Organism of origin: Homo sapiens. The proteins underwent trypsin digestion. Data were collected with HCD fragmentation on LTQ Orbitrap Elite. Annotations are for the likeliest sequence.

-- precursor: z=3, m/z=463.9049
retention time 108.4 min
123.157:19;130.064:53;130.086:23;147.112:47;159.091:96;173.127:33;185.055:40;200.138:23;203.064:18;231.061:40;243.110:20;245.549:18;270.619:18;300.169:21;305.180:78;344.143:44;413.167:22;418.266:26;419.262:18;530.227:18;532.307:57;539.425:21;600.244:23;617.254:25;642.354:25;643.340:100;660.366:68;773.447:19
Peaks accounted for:
mz,ion
147.11,y1 +K
305.18,y3 +GT
418.27,y4 +L
532.31,y5 +N
660.37,y6 +Q
773.45,y7 +I
231.06,b2 +DD
344.14,b3 +L
530.23,b4 +W
617.25,b5 +S
130.09,y1-NH3
642.35,y6-H2O
643.34,y6-NH3
203.06,a2
243.11,int QN
300.17,int LW
159.09,Imm-W
Leading candidate: DDLWSIQNLGTK [0.99]
Mods: none
Molecular formula: C61H96N16O21
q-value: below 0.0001
Taxon: Homo sapiens
Measured neutral mass: 1388.693 Da
Stretches of unproven order: G10-T11